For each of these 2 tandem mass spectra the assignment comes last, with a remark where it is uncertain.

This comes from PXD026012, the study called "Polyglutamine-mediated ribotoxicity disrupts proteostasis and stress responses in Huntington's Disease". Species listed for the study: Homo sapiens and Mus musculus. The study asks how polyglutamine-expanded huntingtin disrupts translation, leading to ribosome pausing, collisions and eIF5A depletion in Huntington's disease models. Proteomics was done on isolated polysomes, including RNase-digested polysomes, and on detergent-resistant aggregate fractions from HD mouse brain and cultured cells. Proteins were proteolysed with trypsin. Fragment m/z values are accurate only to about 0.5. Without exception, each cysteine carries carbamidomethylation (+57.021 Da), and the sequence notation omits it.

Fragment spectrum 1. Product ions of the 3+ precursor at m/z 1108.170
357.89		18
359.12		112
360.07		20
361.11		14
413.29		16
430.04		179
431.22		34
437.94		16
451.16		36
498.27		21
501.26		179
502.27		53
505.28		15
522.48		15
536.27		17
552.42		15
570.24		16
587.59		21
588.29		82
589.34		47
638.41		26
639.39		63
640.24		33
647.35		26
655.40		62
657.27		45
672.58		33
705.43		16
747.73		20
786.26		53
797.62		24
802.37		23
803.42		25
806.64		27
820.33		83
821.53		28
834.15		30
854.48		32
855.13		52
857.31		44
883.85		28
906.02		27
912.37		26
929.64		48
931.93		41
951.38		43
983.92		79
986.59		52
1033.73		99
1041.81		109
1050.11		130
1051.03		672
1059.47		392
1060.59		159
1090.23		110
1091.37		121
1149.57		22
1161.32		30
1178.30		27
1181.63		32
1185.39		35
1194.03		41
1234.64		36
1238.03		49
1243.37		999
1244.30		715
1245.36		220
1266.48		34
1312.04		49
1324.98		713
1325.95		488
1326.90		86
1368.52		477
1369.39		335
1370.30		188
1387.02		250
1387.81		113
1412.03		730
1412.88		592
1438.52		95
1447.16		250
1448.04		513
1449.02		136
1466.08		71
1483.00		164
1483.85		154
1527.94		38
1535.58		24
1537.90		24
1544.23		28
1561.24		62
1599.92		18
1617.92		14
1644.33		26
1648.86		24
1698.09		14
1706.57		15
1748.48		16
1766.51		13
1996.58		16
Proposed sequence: (ac)-MNAAASSYPMASLYVGDLHSDVTEAM(ox)LYEK - 60%; alternatively (ac)-MNAAASSYPM(ox)ASLYVGDLHSDVTEAMLYEK - 30%
Localization is not certain.
Assignments (best match):
1243.37: y22²⁺
1412.03: y25²⁺
1324.98: y23²⁺
1368.52: y24²⁺
1447.16: y26²⁺
430.04: b4
501.26: b5
1483.00: y27²⁺
1050.11: y18²⁺
359.12: b3
1041.81: y18-NH3²⁺
1438.52: y12
588.29: b6
502.27: b5 isotope
657.27: b7-H2O
431.22: b4 isotope
1648.86: y14-H2O
360.07: b3 isotope

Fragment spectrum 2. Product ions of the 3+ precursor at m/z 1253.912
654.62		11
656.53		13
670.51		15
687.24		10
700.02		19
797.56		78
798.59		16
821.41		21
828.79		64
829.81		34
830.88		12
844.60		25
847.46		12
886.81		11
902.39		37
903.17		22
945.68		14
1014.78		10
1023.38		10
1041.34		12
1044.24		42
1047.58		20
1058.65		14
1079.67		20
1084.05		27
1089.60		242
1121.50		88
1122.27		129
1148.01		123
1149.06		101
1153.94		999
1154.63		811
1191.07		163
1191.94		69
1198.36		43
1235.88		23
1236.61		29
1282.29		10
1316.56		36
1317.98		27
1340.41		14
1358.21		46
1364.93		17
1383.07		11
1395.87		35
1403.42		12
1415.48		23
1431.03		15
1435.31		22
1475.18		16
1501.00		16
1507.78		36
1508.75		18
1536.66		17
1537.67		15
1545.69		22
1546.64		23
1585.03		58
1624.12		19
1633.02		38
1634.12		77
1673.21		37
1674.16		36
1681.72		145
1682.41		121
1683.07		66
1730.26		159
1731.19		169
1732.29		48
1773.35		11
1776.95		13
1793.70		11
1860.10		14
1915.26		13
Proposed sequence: (ac)-MQPPPPGPLGDCLRDWEDLQQDFQNIQETHR - 99%
PTMs: acetylation on the N-terminus
Calculated monoisotopic mass: 3758.7206 Da
Backbone bonds with an ion: 6 of 30
Assignments:
1153.94: y29³⁺
1154.63: y9-H2O
1730.26: y29²⁺
1681.72: y28²⁺
1148.01: y29-NH3³⁺ or y29-H2O³⁺
1121.50: y28³⁺
1633.02: y27²⁺
844.60: b8
1415.48: y11
1545.69: b26²⁺